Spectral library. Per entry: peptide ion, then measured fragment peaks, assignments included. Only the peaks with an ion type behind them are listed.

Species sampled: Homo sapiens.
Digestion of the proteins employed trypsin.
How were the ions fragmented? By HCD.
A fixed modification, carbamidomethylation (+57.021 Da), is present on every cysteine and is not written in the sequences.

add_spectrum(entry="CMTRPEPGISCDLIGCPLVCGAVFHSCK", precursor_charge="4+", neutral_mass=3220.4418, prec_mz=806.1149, mz=[120.080,133.043,183.148,211.143,218.058,363.095,394.173,428.193,465.199,476.178,521.741,531.230,549.226,565.257,630.248,678.297,687.832,702.784,759.325,767.845,768.344,775.318,796.357,796.860,852.899,905.423,929.391,966.957,1014.484,1042.477,1065.455,1129.510,1164.521,1374.659,1404.560], h=[220,430,314,333,251,610,261,249,221,252,285,322,201,218,285,367,999,470,400,215,256,809,696,780,422,470,969,192,330,839,989,289,390,581,283], ion=["imm. F","a1","int PL-CO","int PL","int GC","int SCD","y3","int IGCP","b8^2","int ISCD","b9^2","y4","b4","b10^2","int PGISCD","y5","y12^2","b12^2","b13^2","y13^2","y13^2 isotope","b6","y14^2","y14^2 isotope","y15^2","y8","b8","y17^2","a9","b9","y9","b10","y10","y12","b12"])
Reliability: firm, 99%

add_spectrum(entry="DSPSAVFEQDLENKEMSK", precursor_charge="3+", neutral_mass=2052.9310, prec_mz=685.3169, mz=[120.080,129.102,175.071,185.092,203.067,234.143,256.128,282.108,355.194,440.175,611.292,617.964,675.812,736.357,749.348,798.877,834.397,865.399,877.917,878.416,926.438,978.484], h=[62,91,303,107,112,97,154,77,83,115,123,999,114,138,565,432,474,159,395,700,477,120], ion=["imm. F","y1-H2O","a2","int SP","b2","y2","int PSA","b3-H2O","int PSAV","b5-H2O","y10^2","y16^3","y11^2","y6","y12^2","y13^2","y14^2","y7","y15^2","y15^2 isotope","y16^2","y8"])
Reliability: firm, 99%